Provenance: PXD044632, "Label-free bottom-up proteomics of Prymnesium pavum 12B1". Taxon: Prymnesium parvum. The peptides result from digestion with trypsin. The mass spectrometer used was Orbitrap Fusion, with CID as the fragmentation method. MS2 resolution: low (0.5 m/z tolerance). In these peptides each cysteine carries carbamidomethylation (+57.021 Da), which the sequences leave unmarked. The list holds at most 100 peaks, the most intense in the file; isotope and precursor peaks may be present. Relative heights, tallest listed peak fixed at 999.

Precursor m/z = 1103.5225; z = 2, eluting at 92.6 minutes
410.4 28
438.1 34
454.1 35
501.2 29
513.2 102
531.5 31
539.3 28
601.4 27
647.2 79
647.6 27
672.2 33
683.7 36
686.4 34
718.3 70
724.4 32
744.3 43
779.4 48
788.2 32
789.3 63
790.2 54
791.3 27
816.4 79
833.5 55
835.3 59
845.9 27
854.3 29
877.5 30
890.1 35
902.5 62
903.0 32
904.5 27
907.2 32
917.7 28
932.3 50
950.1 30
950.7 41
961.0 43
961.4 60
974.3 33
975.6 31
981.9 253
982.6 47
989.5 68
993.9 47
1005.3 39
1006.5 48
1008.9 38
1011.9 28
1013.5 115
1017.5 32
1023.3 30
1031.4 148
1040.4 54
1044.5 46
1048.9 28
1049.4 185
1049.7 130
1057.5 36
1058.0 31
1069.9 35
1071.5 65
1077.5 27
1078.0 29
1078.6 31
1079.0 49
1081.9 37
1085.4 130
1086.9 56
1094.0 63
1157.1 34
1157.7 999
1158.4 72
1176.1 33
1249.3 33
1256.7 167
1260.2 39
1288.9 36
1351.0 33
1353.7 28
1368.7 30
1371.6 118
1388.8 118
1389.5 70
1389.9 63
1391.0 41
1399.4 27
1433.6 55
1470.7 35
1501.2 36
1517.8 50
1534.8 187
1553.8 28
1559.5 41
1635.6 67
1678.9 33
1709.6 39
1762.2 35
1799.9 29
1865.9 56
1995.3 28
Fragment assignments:
* 647.2 = y6
* 718.3 = y7 +A
* 789.3 = y8 +A
* 902.5 = y9 +I
* 989.5 = y10 +S
* 1157.7 = y12 +PA
* 1256.7 = y13 +V
* 1371.6 = y14 +D
* 1534.8 = y15 +Y
* 1865.9 = y18 +TTE
* 981.9 = y19(2+) +P
* 672.2 = b7
* 835.3 = b8 +Y
* 1049.4 = b10 +DV
* 1559.5 = b16
* 1353.7 = y14-H2O
* 1517.8 = y15-NH3
* 932.3 = b9-H2O
* 1031.4 = b10-H2O
* 1470.7 = b15-H2O
First choice: N(+0.98)GAPTTEYDVPASIAANSDIAK - secure, 99%
Modifications: deamidation on N1
Chemical formula: C94H148N24O37
Mass error: -6.0 ppm
Share of listed intensity explained: 44%
Protein match: Uncharacterized protein (AB1Y20_019981, A0AB34JTT7)
Position in protein: 826-847
Taxon: Prymnesium parvum
Measured neutral mass: 2205.030 Da